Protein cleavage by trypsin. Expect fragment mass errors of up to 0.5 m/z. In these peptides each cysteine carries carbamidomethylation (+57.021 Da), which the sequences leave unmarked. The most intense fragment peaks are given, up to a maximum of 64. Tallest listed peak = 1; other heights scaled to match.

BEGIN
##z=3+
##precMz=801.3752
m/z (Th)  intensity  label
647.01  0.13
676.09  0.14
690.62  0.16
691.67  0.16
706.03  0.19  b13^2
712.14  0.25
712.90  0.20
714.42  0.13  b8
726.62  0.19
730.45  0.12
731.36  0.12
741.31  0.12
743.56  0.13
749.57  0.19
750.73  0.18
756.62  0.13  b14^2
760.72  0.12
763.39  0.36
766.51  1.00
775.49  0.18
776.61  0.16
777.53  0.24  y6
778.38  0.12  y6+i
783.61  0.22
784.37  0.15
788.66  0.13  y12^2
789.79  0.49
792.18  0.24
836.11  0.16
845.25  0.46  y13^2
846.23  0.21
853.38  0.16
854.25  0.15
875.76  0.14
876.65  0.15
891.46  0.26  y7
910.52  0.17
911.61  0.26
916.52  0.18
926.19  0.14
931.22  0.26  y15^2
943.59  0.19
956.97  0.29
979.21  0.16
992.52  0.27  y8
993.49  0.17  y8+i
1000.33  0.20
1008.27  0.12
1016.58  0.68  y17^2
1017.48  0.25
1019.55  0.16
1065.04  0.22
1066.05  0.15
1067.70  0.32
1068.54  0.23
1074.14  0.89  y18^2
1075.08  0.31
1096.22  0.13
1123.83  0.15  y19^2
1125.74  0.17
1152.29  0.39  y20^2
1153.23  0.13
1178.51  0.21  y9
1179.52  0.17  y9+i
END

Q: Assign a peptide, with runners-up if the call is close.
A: {"VGVDGNGDLHFLWTNTNDWNK": "99%"}

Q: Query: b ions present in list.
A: b8, b13 and b14.

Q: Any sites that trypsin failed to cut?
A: Zero missed sites.